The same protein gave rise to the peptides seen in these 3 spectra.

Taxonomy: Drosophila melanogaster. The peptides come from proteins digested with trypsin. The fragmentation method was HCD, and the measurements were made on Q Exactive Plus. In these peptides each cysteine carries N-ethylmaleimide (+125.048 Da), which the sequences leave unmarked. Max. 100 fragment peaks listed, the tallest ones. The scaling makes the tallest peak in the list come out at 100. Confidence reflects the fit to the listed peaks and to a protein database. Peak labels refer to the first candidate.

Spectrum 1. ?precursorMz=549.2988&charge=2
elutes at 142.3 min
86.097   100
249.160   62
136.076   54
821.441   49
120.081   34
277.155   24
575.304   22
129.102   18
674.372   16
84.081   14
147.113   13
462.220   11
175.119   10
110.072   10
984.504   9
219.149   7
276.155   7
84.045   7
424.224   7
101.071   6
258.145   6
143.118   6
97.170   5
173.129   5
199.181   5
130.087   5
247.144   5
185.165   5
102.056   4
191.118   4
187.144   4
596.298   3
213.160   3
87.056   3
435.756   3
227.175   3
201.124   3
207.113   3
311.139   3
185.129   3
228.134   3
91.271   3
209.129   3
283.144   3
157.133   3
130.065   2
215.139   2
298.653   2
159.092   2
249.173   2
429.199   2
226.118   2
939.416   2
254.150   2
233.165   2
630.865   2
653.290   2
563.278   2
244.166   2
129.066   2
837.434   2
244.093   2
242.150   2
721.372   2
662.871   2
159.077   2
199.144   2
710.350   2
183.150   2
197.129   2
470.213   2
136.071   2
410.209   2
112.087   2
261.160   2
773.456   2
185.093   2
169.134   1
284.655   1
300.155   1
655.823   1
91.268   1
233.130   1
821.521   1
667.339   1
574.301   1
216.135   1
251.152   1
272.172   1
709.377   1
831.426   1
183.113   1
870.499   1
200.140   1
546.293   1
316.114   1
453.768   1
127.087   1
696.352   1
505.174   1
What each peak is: 147.113 (y1 +K), 276.155 (y2 +E), 462.220 (y4 +GE), 575.304 (y5 +L), 674.372 (y6 +V), 821.441 (y7 +F), 984.504 (y8 +Y), 277.155 (b2 +LY), 424.224 (b3 +F), 129.102 (y1-H2O), 130.087 (y1-NH3), 258.145 (y2-H2O), 249.160 (a2), 185.165 (int(VL-CO)), 213.160 (int(VL)), 219.149 (int(FV-CO)), 247.144 (int(FV)), 283.144 (int(YF-CO)), 300.155 (int(LGE)), 311.139 (int(YF)), 316.114 (int(GEE)), 410.209 (int(YFV)), 429.199 (int(LGEE)), 84.045 (imm(E-H2O)), 84.081 (imm(K-NH3)), 86.097 (imm(L/I)), 102.056 (imm(E)), 120.081 (imm(F)), 136.076 (imm(Y))
Potential peptides: {"LYFVLGEEK": 0.99}

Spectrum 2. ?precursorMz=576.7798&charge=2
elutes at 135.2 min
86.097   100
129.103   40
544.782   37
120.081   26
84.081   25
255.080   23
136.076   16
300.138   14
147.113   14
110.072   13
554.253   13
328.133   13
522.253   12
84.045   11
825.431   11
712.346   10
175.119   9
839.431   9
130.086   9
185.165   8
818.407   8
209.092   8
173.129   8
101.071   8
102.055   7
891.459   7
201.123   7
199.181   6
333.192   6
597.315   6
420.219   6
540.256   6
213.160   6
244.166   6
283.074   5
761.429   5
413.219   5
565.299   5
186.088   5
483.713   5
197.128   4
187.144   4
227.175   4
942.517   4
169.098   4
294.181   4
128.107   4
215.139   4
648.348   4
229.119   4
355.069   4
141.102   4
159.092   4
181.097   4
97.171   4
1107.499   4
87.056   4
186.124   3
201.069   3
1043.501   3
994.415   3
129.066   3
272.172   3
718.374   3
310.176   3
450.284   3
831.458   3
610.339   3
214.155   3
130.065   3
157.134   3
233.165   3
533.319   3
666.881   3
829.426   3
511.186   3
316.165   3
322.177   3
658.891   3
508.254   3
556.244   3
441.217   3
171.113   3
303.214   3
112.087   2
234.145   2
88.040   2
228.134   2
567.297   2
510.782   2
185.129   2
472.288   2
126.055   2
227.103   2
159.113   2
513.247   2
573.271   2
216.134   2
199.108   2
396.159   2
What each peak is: 147.113 (y1 +K), 303.214 (y2 +R), 450.284 (y3 +F), 597.315 (y4 +M(ox)), 712.346 (y5 +D), 825.431 (y6 +L), 413.219 (y6²⁺), 328.133 (b2 +CV), 441.217 (b3 +L), 556.244 (b4 +D), 129.103 (y1-H2O), 130.086 (y1-NH3), 533.319 (y4-CH4SO), 648.348 (y5-CH4SO), 761.429 (y6-CH4SO), 201.069 (a1), 300.138 (a2), 544.782 (p-CH4SO²⁺), 84.081 (imm(K-NH3)), 86.097 (imm(L/I)), 88.040 (imm(D)), 112.087 (imm(R-NH3)), 120.081 (imm(F))
Potential peptides: {"CVLDM(ox)FRK": 0.99}

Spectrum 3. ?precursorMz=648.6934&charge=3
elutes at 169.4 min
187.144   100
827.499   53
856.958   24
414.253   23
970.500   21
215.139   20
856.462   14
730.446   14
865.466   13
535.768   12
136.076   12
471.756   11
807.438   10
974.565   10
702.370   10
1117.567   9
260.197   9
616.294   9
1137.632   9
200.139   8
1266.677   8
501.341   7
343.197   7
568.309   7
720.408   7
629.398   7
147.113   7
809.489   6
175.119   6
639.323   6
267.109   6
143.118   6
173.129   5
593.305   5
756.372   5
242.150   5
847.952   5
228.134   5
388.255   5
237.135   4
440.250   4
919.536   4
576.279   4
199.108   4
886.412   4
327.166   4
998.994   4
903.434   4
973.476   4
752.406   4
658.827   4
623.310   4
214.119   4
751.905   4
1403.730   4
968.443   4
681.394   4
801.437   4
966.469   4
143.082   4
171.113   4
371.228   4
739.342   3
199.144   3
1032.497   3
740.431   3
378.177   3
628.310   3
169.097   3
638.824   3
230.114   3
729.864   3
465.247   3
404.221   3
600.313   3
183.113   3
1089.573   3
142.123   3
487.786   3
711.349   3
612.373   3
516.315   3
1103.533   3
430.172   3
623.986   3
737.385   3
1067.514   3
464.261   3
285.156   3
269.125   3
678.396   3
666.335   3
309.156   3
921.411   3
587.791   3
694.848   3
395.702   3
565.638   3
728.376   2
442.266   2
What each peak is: 147.113 (y1 +K), 260.197 (y2 +L), 388.255 (y3 +Q), 501.341 (y4 +L), 629.398 (y5 +Q), 730.446 (y6 +T), 827.499 (y7 +P), 414.253 (y7²⁺), 974.565 (y8 +F), 487.786 (y8²⁺), 1137.632 (y9 +Y), 1266.677 (y10 +E), 1403.730 (y11 +H), 702.370 (y11²⁺), 751.905 (y12²⁺ +V), 801.437 (y13²⁺ +V), 865.466 (y14²⁺ +Q), 215.139 (b2 +TL), 343.197 (b3 +Q), 442.266 (b4 +V), 678.396 (b6 +VH), 807.438 (b7 +E), 404.221 (b7²⁺), 970.500 (b8 +Y), 1117.567 (b9 +F), 371.228 (y3-NH3), 612.373 (y5-NH3), 809.489 (y7-H2O), 856.462 (y14-H2O²⁺), 856.958 (y14-NH3²⁺), 187.144 (a2), 1089.573 (a9), 171.113 (int(PT-CO)), 199.108 (int(PT)), 199.144 (int(VV)), 200.139 (int(QV-CO)), 228.134 (int(QV)), 230.114 (int(TQ)), 237.135 (int(VH)), 242.150 (int(LQ)), 267.109 (int(HE)), 309.156 (int(PTQ-H2O)), 327.166 (int(PTQ)), 430.172 (int(HEY)), 440.250 (int(PTQL)), 464.261 (int(QVVH)), 465.247 (int(VVHE)), 568.309 (int(PTQLQ)), 681.394 (int(PTQLQL)), 136.076 (imm(Y)), 752.406 (y12²⁺ isotope)
Potential peptides: {"TLQVVHEYFPTQLQLK": 0.99}

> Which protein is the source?
CLIP-associating protein (chb, Q9NBD7).

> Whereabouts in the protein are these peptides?
CVLDMFRK (879-886), TLQVVHEYFPTQLQLK (944-959), LYFVLGEEK (1440-1448).

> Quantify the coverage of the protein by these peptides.
covered=33; length=1491 residues; coverage=2%